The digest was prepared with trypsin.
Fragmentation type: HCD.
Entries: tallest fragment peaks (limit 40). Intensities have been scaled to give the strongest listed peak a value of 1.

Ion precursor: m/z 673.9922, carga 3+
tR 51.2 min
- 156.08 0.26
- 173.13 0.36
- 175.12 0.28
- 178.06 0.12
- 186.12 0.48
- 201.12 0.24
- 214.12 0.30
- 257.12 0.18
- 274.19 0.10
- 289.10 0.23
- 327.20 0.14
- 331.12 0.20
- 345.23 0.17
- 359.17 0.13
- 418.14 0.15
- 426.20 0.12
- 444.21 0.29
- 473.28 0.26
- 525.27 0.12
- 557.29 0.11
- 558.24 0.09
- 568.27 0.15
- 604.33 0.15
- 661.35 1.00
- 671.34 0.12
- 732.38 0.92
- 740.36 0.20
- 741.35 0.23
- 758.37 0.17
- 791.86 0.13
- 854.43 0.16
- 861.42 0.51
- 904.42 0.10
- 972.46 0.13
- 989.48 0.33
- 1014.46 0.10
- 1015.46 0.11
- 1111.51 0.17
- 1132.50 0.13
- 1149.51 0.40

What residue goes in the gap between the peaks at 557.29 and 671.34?
Between the peaks lies a gap of 114.05, matching asparagine (N), for which the residue mass is 114.04.

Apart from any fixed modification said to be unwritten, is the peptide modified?
Yes, modified as follows: carbamidomethylation on C10.

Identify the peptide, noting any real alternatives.
* ISGADINSIC(cam)QEAGMQAVR (confidence 99%)

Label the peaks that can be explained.
173.13 a2
175.12 y1
201.12 b2
274.19 y2
289.10 int(C(cam)Q)
331.12 int(SGAD)
345.23 y3
418.14 int(C(cam)QE)
426.20 b5-H2O
444.21 b5
473.28 y4
557.29 b6
604.33 y5
661.35 y6
671.34 b7
732.38 y7
740.36 b8-H2O
741.35 b8-NH3
758.37 b8
854.43 b9-NH3
861.42 y8
972.46 y9-NH3
989.48 y9
1014.46 b10-NH3
1015.46 b10-NH3 13C
1149.51 y10

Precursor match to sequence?
+1.7 ppm, based on a calculated m/z of 673.9911.